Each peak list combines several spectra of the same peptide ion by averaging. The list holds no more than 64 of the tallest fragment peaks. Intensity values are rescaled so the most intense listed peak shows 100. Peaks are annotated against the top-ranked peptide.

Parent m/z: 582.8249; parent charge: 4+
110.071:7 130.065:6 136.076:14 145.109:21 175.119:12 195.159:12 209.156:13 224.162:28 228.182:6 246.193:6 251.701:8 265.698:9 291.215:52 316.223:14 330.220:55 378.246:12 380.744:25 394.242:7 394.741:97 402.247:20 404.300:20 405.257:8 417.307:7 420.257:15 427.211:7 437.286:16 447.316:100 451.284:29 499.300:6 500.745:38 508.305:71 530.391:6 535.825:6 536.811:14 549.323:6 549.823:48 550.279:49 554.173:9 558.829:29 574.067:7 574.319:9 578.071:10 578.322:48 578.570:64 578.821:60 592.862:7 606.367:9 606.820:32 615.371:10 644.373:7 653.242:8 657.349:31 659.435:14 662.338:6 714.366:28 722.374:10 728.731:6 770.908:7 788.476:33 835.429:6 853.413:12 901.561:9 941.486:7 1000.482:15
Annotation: 145.109 is tag ion; 175.119 is y1; 209.156 is b1++; 224.162 is y2++; 265.698 is b2++; 330.220 is b3++; 394.741 is b4++; 417.307 is b1; 427.211 is y5++; 447.316 is y2; 451.284 is b5++; 499.300 is b6-H2O++; 500.745 is y6++; 508.305 is b6++; 530.391 is b2; 549.823 is b7-H2O++; 550.279 is y7++; 554.173 is int. FMC[+57.0215]D; 558.829 is b7++; 578.322 is p-H2O++++; 578.570 is p-NH3++++; 578.821 is p-NH3++++ isotope; 606.367 is b8-H2O++; 606.820 is y8++; 615.371 is b8++; 657.349 is y9++; 659.435 is b3; 714.366 is y10++; 722.374 is y4; 770.908 is y11++; 788.476 is b4; 835.429 is y12++; 853.413 is y5; 901.561 is b5; 941.486 is b13++; 1000.482 is y6
Leading candidate: [+144.1021]-K[+144.1021]IEEINTLVFMC[+57.0215]DK[+144.1021]R (confidence 99%)
Modifications: an iTRAQ 4-plex tag on the N-terminus, an iTRAQ 4-plex tag on K1, carbamidomethylation on C12 and an iTRAQ 4-plex tag on K14
Formula: C94[13C]9H174N25[15N]3O28S2
Share of listed intensity explained: 76%

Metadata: The sample was sourced from Plasmodium falciparum. For these spectra the fragmentation method was HCD.